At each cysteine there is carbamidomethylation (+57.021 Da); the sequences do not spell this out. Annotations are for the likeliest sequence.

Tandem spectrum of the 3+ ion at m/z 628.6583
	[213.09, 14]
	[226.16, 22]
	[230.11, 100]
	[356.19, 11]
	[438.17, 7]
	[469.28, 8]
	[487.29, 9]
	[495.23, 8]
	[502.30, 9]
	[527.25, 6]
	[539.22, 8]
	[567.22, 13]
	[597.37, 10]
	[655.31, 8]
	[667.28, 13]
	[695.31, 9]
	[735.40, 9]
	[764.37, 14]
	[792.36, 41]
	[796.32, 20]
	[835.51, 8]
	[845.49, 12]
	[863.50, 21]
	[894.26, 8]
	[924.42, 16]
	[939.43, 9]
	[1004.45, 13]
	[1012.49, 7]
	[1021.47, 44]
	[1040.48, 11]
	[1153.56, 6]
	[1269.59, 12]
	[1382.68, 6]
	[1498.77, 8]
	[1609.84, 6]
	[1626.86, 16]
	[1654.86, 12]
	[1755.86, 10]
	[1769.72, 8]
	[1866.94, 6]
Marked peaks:
  230.11 y2
  495.23 y4
  667.28 y6
  796.32 y7
  924.42 y8
  1021.47 y9
  1269.59 y11
  1382.68 y12
  1755.86 y16
  502.30 b5
  863.50 b8
  1654.86 b15
  213.09 y2-NH3
  1004.45 y9-NH3
  356.19 b4-H2O
  597.37 b6-H2O
  845.49 b8-H2O
  835.51 a8
  1626.86 a15
  226.16 PK internal
  438.17 GDQH internal
  527.25 PKEGD internal
  655.31 PKEGDQ internal
Putative IDs:
  KSGTKITFPKEGDQHPN (firm, 99%)
PTMs: none | Theoretical neutral mass: 1882.9537 Da | Mass error: -0.3 ppm | Intensity explained: 69% | Cleavages seen: 9 of 16 | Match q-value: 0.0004 | Protein: DnaJ homolog subfamily B member 13 (dnj-13, Q20774) | Protein positions: 206-222 | Precursor neutral mass: 1882.953 Da

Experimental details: Organism: Caenorhabditis elegans. The protein sample was treated with chymotrypsin for digestion.